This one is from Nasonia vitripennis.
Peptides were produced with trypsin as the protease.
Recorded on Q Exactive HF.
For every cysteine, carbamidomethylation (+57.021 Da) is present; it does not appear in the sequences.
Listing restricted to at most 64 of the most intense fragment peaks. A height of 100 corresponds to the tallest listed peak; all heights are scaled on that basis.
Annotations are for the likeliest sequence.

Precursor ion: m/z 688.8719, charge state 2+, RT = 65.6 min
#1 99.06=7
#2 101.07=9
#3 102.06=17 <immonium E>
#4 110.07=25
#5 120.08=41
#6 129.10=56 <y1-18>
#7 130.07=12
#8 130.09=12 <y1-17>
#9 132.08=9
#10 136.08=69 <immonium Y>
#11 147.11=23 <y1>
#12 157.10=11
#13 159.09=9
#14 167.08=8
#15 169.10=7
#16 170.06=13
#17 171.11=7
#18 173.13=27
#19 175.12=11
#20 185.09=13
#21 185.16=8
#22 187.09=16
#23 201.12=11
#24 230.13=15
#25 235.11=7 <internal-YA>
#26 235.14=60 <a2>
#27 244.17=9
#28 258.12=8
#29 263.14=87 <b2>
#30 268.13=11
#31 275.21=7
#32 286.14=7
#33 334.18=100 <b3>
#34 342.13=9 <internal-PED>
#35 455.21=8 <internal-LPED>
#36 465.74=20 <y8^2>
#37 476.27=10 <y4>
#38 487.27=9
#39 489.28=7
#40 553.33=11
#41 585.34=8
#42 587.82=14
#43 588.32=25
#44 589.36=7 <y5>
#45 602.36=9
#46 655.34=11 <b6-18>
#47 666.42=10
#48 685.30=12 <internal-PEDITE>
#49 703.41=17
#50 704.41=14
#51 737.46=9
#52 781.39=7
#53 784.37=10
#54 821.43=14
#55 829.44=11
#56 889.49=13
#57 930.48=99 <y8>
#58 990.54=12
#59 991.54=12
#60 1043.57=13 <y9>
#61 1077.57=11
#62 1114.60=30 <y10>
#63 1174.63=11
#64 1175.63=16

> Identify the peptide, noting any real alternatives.
VYALPEDITEVK, confident
Probable co-eluting peptide: SLPSTWTLQSVR/2 at m/z 687.87, with y1 175.12, b2 201.12, y4 489.28, y5 602.36, y6 703.41, y7 889.49, y8 990.54, y9 1077.57, y10 1174.63